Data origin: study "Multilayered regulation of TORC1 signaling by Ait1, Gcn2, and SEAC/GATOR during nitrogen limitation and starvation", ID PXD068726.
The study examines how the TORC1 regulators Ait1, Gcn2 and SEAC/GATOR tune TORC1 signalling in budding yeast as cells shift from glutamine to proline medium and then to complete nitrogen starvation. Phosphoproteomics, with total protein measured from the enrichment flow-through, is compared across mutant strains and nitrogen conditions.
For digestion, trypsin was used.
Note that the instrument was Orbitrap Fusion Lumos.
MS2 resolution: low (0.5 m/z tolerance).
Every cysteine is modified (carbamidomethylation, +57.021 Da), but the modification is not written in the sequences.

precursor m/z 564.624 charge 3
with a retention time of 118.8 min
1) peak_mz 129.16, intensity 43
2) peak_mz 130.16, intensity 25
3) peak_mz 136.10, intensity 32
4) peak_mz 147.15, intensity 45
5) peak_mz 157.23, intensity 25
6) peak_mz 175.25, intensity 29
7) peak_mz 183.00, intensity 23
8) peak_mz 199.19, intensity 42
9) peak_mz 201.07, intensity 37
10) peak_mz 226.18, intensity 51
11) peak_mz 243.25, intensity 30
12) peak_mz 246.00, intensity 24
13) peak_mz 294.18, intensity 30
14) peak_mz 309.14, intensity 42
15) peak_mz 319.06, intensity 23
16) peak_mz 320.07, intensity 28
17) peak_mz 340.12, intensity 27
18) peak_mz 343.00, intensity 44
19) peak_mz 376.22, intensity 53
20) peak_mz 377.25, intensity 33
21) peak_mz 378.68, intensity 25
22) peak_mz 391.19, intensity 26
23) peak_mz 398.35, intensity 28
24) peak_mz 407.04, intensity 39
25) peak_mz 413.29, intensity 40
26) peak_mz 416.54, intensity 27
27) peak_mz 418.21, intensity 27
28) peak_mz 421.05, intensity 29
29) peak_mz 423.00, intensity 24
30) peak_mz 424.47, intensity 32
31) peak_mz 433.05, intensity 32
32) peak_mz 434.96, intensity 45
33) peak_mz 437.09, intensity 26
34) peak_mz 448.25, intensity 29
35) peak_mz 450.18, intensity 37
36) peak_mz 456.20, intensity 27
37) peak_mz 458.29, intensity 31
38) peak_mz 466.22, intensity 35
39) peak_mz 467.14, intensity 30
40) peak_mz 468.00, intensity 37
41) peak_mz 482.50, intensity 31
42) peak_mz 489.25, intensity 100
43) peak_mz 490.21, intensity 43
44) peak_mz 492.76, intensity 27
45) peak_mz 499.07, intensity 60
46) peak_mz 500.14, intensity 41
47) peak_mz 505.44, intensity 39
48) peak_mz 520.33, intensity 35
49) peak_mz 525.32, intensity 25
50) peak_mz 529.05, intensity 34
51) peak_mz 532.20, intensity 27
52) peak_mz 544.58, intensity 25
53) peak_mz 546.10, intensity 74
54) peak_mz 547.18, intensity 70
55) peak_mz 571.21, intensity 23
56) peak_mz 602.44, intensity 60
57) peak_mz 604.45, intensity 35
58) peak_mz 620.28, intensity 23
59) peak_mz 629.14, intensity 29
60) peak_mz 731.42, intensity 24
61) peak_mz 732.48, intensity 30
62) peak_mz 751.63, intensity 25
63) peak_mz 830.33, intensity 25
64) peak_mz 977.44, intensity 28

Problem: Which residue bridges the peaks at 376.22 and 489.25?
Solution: The gap equals 113.03 and corresponds to leucine or isoleucine (L/I), which has a residue mass of 113.08.

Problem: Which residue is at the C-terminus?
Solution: The residue is lysine (K).

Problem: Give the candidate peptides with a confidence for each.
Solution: KPT[+79.9663]PLNMDLILGGDK
ID confidence: 0.99

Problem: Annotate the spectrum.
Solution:
mz,ion
147.15,y1+
319.06,y3+
376.22,y4+
489.25,y5+
226.18,b2+
731.42,b6+
977.44,b8+
546.10,b9++
129.16,y1-H2O+
309.14,b5++ or b3-H3PO4+
602.44,y6+ or b10++
532.20,parent-H3PO4+++
490.21,y5+ isotope

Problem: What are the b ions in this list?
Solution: b2, b6, b8 and b9.

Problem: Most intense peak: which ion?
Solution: m/z 489.25 is due to y5+, that is, the last 5 residues (LGGDK), charge 1+.

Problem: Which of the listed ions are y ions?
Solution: y1, y3, y4 and y5.